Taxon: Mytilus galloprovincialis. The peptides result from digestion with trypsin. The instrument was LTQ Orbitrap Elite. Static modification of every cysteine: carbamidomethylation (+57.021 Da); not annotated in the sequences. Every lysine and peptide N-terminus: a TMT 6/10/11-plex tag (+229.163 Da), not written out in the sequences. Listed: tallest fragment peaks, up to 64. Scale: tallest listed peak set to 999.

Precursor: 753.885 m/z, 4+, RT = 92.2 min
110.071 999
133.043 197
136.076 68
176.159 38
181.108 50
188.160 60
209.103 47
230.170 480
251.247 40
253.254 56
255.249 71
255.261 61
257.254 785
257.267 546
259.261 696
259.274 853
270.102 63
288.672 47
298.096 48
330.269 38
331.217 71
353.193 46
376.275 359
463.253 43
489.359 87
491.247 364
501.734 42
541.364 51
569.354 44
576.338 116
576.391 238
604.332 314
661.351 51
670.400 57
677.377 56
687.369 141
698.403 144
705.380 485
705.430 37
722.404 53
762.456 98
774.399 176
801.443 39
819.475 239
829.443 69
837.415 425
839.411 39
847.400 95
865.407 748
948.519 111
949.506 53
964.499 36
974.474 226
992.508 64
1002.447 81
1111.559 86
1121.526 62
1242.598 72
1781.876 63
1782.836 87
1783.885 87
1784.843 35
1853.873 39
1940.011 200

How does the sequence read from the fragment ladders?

Taking the precursor at m/z 753.885 with its charge of 4+, we get a neutral mass of 3011.511 Da.

Take water plus a proton (19.018) as the start and read the y series from the C-terminus:
y1 376.275: +357.257 = K(+229.16)
y2 489.359: +113.084 = L/I
y3 576.391: +87.032 = S
y4 705.430: +129.039 = E
y5 762.456: +57.026 = G
y6 819.475: +57.019 = G
y7 948.519: +129.044 = E
y? 1940.011: +991.492 = an unresolved gap
Delta mass, final y ion to intact peptide (MH+): 1072.51 = an unresolved gap

b fragments, read from the N-terminus, starting with one proton (1.007):
b1 331.217: +330.210 = T with the terminal +229.16
b2 491.247: +160.030 = C(+57.02)
b3 604.332: +113.085 = L/I
b4 705.380: +101.048 = T
b5 865.407: +160.027 = C(+57.02)

Across the two ladders, b 865.407 to the complement of y 1940.011: 208.11 = maybe A + H; order not shown

Reading, N- to C-terminus: TCLTC[208.11][991.492]EGGESLK (unresolved stretches are given as masses). I and L are not distinguished.

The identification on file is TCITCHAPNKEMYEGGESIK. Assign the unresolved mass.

The gap of 208.11 is HA, calculated 208.096.
The gap of 991.492 is PNK[TMT6plex]EMY, calculated 991.500.
Its calculated mass is 3011.512 Da, and the precursor gives 3011.511.

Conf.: confident
Explained peaks: Imm-H 110.071, b5+ 865.407, b4+ 705.380, tag ion 230.170, a5+ 837.415, b2+ 491.247, y1+ 376.275, b3+ 604.332, y6+ 819.475, y3+ 576.391, y13+ 1940.011, Imm-C(cam) 133.043, int PNKE 698.403, b4-H2O+ 687.369, a3+ 576.338, y7+ 948.519, y5+ 762.456, b5-H2O+ 847.400, y2+ 489.359, b1+ 331.217, int PNKEM 829.443, Imm-Y 136.076, int PNKEMY 992.508, int CH-CO 270.102, int HA-CO 181.108, int CH 298.096, int HA 209.103, a2+ 463.253, b6++ 501.734, y4+ 705.430